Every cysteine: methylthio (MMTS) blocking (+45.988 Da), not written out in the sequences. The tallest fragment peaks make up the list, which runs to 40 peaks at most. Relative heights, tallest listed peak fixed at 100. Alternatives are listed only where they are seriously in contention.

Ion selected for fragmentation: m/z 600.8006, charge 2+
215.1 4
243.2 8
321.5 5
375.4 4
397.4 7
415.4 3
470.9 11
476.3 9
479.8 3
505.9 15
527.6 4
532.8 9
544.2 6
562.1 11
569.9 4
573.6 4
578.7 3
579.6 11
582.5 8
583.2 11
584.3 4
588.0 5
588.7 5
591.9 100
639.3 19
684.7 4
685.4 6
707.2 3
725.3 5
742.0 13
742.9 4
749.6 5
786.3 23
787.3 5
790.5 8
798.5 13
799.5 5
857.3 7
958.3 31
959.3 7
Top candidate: LETAFYTAER
Match confidence: firm
Modified residues: none
Calculated mass: 1199.5823 Da
Mass error: +3.7 ppm
Cleavages seen: 5 of 9
Protein match: Dystonin (BEMITA_LOCUS4293, A0A9P0A7J0)
Location: 74-83
Stretches of unproven order: L1-E2, T7-R10
Matched peaks: 215.1 a2, 243.2 b2, 470.9 y8-H2O²⁺, 476.3 y4, 479.8 y8²⁺, 562.1 b5, 591.9 precursor-H2O²⁺, 639.3 y5, 707.2 b6-H2O, 725.3 b6, 786.3 y6, 787.3 y6 13C, 857.3 y7, 958.3 y8, 959.3 y8 13C

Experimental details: Origin (species): Bemisia tabaci. Conditions of this sample: material: whole adult insects; medium: cotton seedlings. Digestion of the proteins employed trypsin. Instrument of acquisition: LTQ Orbitrap Velos. The fragment scans are low resolution (about ±0.5 m/z).